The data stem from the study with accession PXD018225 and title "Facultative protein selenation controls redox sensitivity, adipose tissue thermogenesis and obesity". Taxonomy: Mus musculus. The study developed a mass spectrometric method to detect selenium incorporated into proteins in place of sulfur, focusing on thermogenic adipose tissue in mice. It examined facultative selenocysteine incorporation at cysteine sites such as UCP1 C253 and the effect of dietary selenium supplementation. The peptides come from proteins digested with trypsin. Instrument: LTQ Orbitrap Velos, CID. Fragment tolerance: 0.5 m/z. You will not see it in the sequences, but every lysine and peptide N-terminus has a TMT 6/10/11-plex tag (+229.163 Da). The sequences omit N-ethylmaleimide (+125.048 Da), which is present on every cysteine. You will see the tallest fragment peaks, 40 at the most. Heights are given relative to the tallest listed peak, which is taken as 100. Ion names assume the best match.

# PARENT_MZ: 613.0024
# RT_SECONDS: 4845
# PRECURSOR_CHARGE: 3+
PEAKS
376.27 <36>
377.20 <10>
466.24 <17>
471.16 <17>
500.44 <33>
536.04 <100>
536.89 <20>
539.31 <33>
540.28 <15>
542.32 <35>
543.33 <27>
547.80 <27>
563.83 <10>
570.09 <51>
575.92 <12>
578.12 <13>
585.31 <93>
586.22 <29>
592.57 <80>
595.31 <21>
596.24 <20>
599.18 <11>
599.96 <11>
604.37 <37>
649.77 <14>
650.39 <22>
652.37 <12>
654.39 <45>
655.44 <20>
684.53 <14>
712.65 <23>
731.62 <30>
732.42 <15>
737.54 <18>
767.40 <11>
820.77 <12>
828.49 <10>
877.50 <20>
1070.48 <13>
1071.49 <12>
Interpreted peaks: 376.27 [y1]; 377.20 [y1 iso1]; 500.44 [b6++]; 536.04 [b7++]; 539.31 [y2]; 540.28 [y2 iso1]; 592.57 [b8++]; 649.77 [b9++]; 654.39 [y3]; 655.44 [y3 iso1]; 731.62 [b10++ or y10-NH3++]; 767.40 [y4]; 1070.48 [b7]
Peptide: EAICEVALDYK
Probability correct: 0.90
PTMs: only the fixed ones | Precursor mass error: +5.9 ppm | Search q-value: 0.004 | Organism: Mus musculus | Precursor neutral mass: 1835.985 Da | Order not fixed by the main ion series: E1-V6